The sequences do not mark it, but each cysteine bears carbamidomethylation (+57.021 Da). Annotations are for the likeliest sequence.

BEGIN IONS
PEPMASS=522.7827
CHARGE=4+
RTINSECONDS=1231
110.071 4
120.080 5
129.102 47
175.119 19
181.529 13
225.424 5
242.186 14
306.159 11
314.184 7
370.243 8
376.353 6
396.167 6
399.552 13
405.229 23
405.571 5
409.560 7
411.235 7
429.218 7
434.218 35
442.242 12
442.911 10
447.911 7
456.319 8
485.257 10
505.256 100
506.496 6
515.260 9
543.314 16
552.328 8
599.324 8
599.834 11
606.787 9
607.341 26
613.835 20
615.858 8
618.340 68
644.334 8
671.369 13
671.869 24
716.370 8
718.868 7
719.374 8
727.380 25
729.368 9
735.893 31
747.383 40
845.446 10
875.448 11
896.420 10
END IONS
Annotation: y1 = 175.119 | b2 = 242.186 | y2 = 306.159 | b3 = 370.243 | b10+++ = 405.229 | y7-H2O++ = 429.218 | y3 = 434.218 | b11+++ = 447.911 | y4 = 505.256 | b9++ = 543.314 | b10++ = 607.341 | y5 = 618.340 | b11++ = 671.369 | b12-NH3++ = 727.380 | y6-H2O = 729.368 | b12++ = 735.893 | y6 = 747.383 | y7 = 875.448
Sequence: LKQKAKEMQQQELAQMR
Posterior probability: 99%
Intensity explained: 59% | Bond coverage: 10 of 16 | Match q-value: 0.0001 | Order not shown by the fragments: L1-K2, K4-Q9

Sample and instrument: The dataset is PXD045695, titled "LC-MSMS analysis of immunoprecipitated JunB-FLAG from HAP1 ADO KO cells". This one is from Homo sapiens. Experimental condition: strain: HAP1; material: cells; genotype: ADO knockout, transfected with JUNB-FLAG plasmid; health: chronic myelogenous leukemia derived cell line; treatment: non-targeting control siRNA; dose: 25 nM siRNA; medium: IMDM; extract: JUNB-FLAG immunoprecipitation (Flag-Trap), Arg-C digest. Setup: Orbitrap Eclipse, HCD.